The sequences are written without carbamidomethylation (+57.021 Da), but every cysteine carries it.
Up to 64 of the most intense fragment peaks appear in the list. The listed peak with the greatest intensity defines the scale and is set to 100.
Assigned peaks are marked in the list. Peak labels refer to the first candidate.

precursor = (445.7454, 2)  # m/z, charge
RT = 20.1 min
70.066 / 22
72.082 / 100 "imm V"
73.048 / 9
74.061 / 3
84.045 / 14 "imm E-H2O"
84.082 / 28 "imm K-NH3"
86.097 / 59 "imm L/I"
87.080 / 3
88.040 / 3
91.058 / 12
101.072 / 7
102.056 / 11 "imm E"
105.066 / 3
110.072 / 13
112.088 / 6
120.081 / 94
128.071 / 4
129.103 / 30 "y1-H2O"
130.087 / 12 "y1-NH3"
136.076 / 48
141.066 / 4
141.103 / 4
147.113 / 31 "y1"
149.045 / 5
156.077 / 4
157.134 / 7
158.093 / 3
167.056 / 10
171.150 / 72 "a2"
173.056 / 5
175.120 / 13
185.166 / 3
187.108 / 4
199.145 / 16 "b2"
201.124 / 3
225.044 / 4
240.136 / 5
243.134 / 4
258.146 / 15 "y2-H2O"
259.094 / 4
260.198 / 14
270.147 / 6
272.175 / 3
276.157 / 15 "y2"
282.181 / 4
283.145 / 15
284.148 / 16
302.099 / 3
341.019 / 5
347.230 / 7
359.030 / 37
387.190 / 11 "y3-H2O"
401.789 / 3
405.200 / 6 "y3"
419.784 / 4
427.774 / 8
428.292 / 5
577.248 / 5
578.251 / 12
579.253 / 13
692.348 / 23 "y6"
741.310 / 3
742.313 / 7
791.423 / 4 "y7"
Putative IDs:
1. VVSSIEQ[Deamidated]K (firm, 99%)
Mods: deamidation on Q7 | Chemical formula: C38H67N9O15 | Monoisotopic mass: 889.4757 Da | Precursor mass error: +0.7 ppm | Bonds covered: 5 of 7 | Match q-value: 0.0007 | Source protein: 14-3-3 protein zeta/delta (YWHAZ, P63104) | Position in protein: 61-68 | Order not shown by the fragments: S3-I5

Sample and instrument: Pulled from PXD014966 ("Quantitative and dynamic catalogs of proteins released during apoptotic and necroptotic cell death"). The sample analysed here came from Homo sapiens. Sample conditions: time: 7 h; method: label-free. The enzyme used for digestion was trypsin. Which fragmentation method? HCD.